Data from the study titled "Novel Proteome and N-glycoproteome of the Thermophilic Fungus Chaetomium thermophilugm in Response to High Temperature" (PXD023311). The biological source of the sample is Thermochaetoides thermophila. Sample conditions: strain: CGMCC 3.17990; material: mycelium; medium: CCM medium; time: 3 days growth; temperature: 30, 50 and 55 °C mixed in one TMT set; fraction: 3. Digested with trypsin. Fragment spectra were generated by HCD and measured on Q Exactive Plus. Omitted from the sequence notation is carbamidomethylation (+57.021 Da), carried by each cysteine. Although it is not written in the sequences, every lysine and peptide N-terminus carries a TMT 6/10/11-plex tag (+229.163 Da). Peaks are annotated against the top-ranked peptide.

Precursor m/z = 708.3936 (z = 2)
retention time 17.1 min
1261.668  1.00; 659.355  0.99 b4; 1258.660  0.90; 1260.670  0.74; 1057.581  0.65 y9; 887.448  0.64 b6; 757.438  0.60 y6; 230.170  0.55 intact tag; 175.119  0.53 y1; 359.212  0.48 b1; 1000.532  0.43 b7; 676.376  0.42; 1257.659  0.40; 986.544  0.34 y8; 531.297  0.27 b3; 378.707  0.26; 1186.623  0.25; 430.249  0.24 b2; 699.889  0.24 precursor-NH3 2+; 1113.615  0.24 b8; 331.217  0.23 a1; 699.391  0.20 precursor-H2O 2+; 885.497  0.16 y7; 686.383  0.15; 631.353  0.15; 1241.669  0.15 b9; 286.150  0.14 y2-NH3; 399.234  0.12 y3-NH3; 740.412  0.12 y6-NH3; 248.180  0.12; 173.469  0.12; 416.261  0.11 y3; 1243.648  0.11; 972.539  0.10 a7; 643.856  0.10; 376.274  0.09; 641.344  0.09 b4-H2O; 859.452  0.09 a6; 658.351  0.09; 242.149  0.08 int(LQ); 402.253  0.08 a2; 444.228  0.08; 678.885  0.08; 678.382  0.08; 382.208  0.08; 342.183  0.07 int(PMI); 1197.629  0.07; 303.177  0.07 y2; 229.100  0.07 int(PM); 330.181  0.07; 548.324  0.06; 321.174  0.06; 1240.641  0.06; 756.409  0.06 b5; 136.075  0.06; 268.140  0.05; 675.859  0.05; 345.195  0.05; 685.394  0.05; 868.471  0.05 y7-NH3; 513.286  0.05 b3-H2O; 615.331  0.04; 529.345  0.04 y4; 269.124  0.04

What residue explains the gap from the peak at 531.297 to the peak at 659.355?
Spacing 128.058 -> glutamine (Q), residue mass 128.059.

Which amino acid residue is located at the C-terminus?
R, arginine.

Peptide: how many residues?
The peptide is 10 residues long.

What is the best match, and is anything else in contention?
EATQPMILQR
Match probability: 99%

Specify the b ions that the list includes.
b1, b2, b3, b4, b5, b6, b7, b8 and b9.

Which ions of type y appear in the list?
y1, y2, y3, y4, y6, y7, y8 and y9.

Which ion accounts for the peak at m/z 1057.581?
Peak m/z 1057.581 -> y9: the last 9 residues (ATQPMILQR), charge 1+.